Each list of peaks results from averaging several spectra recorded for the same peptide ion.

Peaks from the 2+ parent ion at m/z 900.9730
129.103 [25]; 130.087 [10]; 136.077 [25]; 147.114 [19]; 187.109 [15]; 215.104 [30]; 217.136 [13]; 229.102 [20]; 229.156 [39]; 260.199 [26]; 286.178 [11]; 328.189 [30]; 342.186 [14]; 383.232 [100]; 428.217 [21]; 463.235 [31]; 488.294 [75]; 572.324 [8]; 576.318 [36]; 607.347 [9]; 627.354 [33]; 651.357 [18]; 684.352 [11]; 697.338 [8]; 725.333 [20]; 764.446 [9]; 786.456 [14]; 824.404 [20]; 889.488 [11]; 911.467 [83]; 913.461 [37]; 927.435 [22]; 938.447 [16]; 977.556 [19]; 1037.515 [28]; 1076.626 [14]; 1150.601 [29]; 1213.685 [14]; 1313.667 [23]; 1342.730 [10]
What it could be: {"DVLMEHVNVLYPMLK": "near certain"}
Chemical formula: C82H133N19O22S2
Theoretical neutral mass: 1799.9314 Da
Explained intensity: 53%
Residues the ladder does not order: D1-V2, P12-M13
Annotation: 129.103 is y1-H2O, 130.087 is y1-NH3, 136.077 is imm. Y, 147.114 is y1, 187.109 is a2, 215.104 is b2, 229.102 is int. PM, 260.199 is y2, 328.189 is b3, 342.186 is int. PML, 488.294 is y4, 607.347 is y10^2, 651.357 is y5, 697.338 is a6, 725.333 is b6, 764.446 is y6, 824.404 is b7, 938.447 is b8, 977.556 is y8, 1037.515 is b9, 1076.626 is y9, 1150.601 is b10, 1213.685 is y10, 1313.667 is b11, 1342.730 is y11

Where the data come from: Sample organism: Escherichia coli. Which fragmentation method? HCD.